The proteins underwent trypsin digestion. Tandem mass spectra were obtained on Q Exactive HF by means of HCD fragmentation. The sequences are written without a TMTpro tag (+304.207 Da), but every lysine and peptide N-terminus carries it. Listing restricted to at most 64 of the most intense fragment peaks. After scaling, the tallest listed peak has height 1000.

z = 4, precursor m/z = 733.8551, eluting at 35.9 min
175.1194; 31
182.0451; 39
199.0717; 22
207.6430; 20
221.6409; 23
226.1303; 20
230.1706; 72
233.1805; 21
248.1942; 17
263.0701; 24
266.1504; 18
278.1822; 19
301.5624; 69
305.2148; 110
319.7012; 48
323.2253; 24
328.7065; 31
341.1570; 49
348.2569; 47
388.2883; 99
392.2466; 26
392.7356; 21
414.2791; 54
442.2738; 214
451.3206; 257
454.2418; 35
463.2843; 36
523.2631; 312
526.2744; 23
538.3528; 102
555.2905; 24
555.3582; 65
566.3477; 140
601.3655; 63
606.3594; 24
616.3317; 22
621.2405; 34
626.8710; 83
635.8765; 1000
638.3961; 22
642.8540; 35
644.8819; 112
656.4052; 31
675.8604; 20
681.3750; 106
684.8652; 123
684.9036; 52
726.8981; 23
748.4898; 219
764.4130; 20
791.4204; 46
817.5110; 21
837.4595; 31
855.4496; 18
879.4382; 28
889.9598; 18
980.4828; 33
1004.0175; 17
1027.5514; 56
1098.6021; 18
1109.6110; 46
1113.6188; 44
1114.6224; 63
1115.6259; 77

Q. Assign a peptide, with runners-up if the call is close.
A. HLTQQDTRPAEQS[+79.9663]LDM[+15.9949]DDK
Certainty: 0.99
Alternatives: none

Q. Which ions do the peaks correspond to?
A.
b1++: 221.6409
b2++: 278.1822
tag ion: 305.2148
b3-H2O++: 319.7012
b3++: 328.7065
b4++: 392.7356
a1+: 414.2791
b1+: 442.2738
y1+: 451.3206
internal-RPAE: 454.2418
b2+: 555.3582
y2+: 566.3477
b3-H2O+: 638.3961
b8++: 642.8540
b3+: 656.4052
y3+: 681.3750
b10++: 726.8981
y4-CH4SO+: 764.4130
b11++: 791.4204
b12++: 855.4496
y5-CH4SO+: 879.4382
b13-H3PO4++: 889.9598
b15-H3PO4++: 1004.0175
b6+: 1027.5514

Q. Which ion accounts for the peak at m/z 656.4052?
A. The ion at m/z 656.4052 is b3+, corresponding to the first 3 residues (HLT), charge 1+.

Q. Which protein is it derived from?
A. Band 4.1-like protein 1 (Epb41l1, Q9Z2H5), residues 48 to 66.